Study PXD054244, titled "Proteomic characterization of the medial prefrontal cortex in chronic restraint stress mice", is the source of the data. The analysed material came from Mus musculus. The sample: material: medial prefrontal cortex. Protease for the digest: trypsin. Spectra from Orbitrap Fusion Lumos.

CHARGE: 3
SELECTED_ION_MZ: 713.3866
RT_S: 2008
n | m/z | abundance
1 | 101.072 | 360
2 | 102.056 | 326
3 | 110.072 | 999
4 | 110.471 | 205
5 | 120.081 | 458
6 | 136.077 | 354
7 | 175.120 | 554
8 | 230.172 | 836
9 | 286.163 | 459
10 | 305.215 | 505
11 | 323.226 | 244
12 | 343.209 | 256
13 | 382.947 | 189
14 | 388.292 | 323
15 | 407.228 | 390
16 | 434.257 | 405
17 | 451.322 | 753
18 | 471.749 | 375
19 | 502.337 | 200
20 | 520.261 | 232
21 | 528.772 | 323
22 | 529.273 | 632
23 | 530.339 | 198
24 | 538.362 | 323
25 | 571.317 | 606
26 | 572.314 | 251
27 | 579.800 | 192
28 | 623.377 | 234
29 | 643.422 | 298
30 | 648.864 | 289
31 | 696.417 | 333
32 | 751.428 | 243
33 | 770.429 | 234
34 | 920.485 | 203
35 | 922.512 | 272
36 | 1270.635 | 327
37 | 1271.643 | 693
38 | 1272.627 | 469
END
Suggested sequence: [+304.2071]-EHLEENFAIQGDK[+304.2071] [99%]
Mods: a TMTpro tag on the N-terminus and a TMTpro tag on K13; Monoisotopic mass: 2137.1301 Da; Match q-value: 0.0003; Organism: Mus musculus; Order not fixed by the main ion series: L3-E4, F7-I9, G11-D12
Matched peaks: 451.322 y1; 623.377 y3; 751.428 y4; 434.257 b1; 571.317 b2; 286.163 b2²⁺; 407.228 b4²⁺; 471.749 b5²⁺; 528.772 b6²⁺; 520.261 b6-NH3²⁺; 101.072 imm(Q); 102.056 imm(E); 110.072 imm(H); 120.081 imm(F); 305.215 tag ion